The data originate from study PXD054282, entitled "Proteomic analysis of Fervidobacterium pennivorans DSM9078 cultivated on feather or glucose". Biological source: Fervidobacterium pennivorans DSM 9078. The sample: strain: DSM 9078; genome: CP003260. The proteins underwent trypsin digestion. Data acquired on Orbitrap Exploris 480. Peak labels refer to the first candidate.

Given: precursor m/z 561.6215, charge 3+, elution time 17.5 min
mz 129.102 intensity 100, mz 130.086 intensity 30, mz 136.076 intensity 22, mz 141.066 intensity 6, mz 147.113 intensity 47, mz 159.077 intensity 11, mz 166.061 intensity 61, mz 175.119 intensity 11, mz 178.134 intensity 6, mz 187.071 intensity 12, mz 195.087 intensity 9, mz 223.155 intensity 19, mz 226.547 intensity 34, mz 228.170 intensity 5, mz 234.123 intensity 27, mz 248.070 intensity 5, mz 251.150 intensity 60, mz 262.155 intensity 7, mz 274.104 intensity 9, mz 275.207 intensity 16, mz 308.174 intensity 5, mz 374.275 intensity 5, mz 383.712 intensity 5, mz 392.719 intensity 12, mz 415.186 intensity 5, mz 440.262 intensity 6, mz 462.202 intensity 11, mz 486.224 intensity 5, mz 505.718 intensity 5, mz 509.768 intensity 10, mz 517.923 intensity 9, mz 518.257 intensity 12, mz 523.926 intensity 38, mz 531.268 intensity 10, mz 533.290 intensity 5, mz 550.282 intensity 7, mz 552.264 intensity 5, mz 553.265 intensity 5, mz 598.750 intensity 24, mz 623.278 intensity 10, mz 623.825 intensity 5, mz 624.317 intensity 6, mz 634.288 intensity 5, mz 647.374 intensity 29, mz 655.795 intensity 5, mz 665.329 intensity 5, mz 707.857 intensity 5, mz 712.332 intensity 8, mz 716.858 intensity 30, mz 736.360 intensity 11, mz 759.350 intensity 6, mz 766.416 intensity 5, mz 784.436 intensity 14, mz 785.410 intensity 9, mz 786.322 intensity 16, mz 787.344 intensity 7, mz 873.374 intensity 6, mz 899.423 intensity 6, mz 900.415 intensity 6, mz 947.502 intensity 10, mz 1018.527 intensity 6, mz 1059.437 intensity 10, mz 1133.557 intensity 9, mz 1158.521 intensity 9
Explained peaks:
147.113 y1 +K
275.207 y2 +K
374.275 y3 +V
647.374 y6 +SGE
784.436 y7 +H
392.719 y7^2
947.502 y8 +Y
1018.527 y9 +A
509.768 y9^2
1133.557 y10 +D
623.825 y11^2 +I
716.858 y13^2 +GE
523.926 y14^3 +H
251.150 b2 +IH
308.174 b3 +G
665.329 b6 +EID
736.360 b7 +A
899.423 b8 +Y
129.102 y1-18
130.086 y1-17
766.416 y7-18
383.712 y7-18^2
707.857 y13-18^2
553.265 b10-18^2
223.155 a2
159.077 internal GE-28
187.071 internal GE
195.087 internal HG
228.170 internal VK
274.104 internal SGE
136.076 Imm-Y
Proposed peptide: IHGEIDAYHSGEVKK - 99%
Modified residues: none | Mass error: +0.2 ppm | Share of listed intensity explained: 60% | Cleavages seen: 12 of 14 | Measured neutral mass: 1681.843 Da | Residues the ladder does not order: S10-E12